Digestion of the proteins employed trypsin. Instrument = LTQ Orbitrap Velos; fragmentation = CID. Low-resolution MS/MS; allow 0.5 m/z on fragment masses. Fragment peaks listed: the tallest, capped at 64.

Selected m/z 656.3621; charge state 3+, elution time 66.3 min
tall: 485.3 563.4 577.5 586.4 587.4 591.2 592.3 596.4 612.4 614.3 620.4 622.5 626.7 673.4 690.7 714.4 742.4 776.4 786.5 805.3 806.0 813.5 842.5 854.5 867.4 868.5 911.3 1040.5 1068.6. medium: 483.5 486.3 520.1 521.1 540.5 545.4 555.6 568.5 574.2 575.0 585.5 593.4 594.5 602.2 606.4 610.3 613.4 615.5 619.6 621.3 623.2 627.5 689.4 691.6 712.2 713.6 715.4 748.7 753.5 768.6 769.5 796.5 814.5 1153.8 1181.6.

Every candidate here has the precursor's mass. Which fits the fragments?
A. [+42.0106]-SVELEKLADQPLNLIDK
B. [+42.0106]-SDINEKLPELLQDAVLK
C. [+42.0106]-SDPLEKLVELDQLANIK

The answer is B. Series b and y, matched ions: 9 for A, 15 for B and 4 for C.

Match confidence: secure, 99%
Assigned peaks: {"545.4": "y5", "563.4": "y10++", "673.4": "y6", "712.2": "b12++", "748.7": "y13++", "786.5": "y7", "805.3": "b14++ or y14++", "842.5": "b7", "854.5": "b15++", "1068.6": "b9", "1181.6": "b10"}